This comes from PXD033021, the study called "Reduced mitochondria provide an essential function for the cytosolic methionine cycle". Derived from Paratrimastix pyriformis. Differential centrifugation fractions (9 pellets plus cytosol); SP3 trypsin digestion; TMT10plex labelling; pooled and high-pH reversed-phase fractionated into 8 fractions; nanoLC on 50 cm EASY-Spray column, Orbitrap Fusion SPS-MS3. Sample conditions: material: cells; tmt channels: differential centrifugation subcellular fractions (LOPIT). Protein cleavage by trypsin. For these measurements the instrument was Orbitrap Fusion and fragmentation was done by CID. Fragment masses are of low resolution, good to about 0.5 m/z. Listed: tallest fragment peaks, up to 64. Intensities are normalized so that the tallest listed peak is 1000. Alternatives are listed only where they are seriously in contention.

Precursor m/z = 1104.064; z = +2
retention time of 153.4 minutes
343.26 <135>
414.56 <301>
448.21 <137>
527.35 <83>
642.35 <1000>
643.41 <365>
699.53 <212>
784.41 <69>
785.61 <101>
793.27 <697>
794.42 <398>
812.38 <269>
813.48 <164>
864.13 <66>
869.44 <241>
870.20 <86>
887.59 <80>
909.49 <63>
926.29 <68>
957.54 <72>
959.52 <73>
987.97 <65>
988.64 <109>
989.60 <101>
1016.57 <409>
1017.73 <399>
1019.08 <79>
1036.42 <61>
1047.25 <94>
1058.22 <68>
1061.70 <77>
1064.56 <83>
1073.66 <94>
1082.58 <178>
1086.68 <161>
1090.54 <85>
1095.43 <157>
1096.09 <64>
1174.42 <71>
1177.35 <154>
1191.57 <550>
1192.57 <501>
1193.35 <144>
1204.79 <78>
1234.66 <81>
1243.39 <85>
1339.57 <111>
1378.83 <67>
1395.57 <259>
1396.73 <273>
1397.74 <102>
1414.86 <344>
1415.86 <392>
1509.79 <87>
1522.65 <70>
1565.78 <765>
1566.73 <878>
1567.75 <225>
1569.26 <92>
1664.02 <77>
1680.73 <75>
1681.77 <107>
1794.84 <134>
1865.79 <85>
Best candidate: (+229.16)-LALDGLGFPWDSEETATR
ID confidence: 0.99
Alternative assignments: none close
Share of listed intensity explained: 66%
Protein match: DUF4549 domain-containing protein (PAPYR_9468, A0ABQ8UAY0)
Location: 866-883
Order not shown by the fragments: P9-D11, S12-E14, T15-R18
Peak annotations: 343.26 b(1), 414.56 b(2), 448.21 y(4), 527.35 b(3), 642.35 b(4), 643.41 b(4) M+1, 699.53 b(5), 784.41 a(6), 793.27 y(7), 794.42 y(7) M+1, 812.38 b(6), 813.48 b(6) M+1, 869.44 b(7), 988.64 a(8), 1016.57 b(8), 1174.42 y(10)-NH3, 1191.57 y(10), 1192.57 y(10) M+1, 1395.57 y(12), 1396.73 b(11)-H2O, 1397.74 b(11)-H2O M+1, 1414.86 b(11), 1565.78 y(14), 1566.73 y(14) M+1, 1680.73 y(15)